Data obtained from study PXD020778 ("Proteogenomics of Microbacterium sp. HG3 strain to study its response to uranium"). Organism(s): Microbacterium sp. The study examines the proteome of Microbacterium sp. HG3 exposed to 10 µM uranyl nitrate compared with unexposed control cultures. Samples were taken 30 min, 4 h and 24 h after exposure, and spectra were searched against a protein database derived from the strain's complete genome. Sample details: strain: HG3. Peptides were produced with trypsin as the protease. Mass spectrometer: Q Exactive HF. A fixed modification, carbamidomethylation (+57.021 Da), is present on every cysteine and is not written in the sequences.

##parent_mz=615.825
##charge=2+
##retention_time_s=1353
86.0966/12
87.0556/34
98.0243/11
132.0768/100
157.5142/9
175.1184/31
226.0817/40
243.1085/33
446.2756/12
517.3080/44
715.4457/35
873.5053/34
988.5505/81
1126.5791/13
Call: NQDGTVVATAVR
Confidence in the match: firm, 99%
Runners-up: none close
Mods: none
Theoretical neutral mass: 1229.6364 Da
Observed mass: 1229.635 Da
Order not fixed by the main ion series: N1-Q2, G4-T5, T9-V11
Annotation: 87.0556 a1+; 175.1184 y1+; 226.0817 b2-NH3+; 243.1085 b2+; 446.2756 y4+; 517.3080 y5+; 715.4457 y7+; 873.5053 y9+; 988.5505 y10+